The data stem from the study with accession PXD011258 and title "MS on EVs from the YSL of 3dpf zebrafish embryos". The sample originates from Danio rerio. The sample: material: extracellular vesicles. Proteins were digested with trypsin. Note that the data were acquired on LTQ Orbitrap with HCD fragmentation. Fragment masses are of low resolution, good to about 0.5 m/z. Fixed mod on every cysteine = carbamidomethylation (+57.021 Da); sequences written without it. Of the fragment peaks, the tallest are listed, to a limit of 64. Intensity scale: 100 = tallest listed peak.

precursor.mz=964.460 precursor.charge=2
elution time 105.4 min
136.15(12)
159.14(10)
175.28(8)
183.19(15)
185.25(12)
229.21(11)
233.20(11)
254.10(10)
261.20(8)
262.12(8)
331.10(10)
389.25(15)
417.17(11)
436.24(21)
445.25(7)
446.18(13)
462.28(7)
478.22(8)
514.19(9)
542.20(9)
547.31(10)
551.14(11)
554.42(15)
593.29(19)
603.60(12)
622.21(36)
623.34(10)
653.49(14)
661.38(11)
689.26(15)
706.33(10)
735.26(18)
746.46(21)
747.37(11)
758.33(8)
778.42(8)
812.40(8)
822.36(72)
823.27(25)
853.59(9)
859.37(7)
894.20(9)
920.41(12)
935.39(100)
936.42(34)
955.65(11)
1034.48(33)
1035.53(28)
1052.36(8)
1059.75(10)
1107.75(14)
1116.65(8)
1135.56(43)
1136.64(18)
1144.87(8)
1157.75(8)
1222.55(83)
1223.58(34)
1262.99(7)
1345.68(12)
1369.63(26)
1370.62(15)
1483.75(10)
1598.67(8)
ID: IDTDNFSTVLSIADCTR
How sure: 99%
Chemical formula: C80H130N22O31S; Intensity explained: 62%; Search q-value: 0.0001; Protein: Titin isoform X1 (ttn.2, A0AC58GHF7); Precursor neutral mass: 1926.905 Da
Fragment matches:
229.21  b2
417.17  a4
436.24  y3
445.25  b4
542.20  b5-NH3
551.14  y4
622.21  y5
623.34  y5 M+1
689.26  b6-NH3
706.33  b6
735.26  y6
822.36  y7
823.27  y7 M+1
894.20  b8
935.39  y8
936.42  y8 M+1
955.65  precursor-H2O^2+
1034.48  y9
1135.56  y10
1136.64  y10 M+1
1222.55  y11
1223.58  y11 M+1
1369.63  y12
1370.62  y12 M+1
1483.75  y13
1598.67  y14